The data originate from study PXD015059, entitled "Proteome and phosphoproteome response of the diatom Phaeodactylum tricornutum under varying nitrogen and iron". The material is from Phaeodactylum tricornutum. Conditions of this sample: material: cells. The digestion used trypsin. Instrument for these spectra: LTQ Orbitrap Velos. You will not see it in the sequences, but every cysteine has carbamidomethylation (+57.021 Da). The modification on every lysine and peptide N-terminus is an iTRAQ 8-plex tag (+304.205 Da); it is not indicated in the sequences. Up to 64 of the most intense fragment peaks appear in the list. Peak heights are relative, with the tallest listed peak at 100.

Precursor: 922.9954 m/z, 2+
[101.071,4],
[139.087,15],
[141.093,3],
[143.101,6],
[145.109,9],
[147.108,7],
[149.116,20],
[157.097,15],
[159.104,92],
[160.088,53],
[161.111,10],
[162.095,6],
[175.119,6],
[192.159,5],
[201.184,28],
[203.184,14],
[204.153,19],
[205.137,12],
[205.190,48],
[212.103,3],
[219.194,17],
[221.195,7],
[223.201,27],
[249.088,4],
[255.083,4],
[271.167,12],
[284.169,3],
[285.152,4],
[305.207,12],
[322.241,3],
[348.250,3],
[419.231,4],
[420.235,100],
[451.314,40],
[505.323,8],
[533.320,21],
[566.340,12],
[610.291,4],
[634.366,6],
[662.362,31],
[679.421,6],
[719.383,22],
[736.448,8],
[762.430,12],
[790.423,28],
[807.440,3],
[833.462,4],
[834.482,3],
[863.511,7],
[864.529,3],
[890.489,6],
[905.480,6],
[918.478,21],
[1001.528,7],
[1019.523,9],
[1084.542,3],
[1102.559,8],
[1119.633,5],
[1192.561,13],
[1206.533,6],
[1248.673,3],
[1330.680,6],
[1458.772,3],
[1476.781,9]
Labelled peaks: 451.314 (y1+ +K); 566.340 (y2+ +D); 679.421 (y3+ +I); 420.235 (b1+ +D); 533.320 (b2+ +L); 662.362 (b3+ +E); 719.383 (b4+ +G); 790.423 (b5+ +A); 918.478 (b6+ +Q); 1019.523 (b7+ +T); 863.511 (y5-CH4SO+); 1248.673 (y9-CH4SO+); 1102.559 (b8-CH4SO+); 505.323 (a2+); 634.366 (a3+); 101.071 (imm. Q)
Candidate: DLEGAQTM[+15.9949]IDK (prob. 0.99)
Molecular formula: C64[13C]14H133N19[15N]2O27S
Error: -2.6 ppm
Matched intensity: 36%
From protein: Plant heme peroxidase family profile domain-containing protein (PTTT1_LOCUS40768, A0A8J9TAI0)
Organism: Phaeodactylum tricornutum
Neutral mass: 1843.976 Da
Stretches of unproven order: none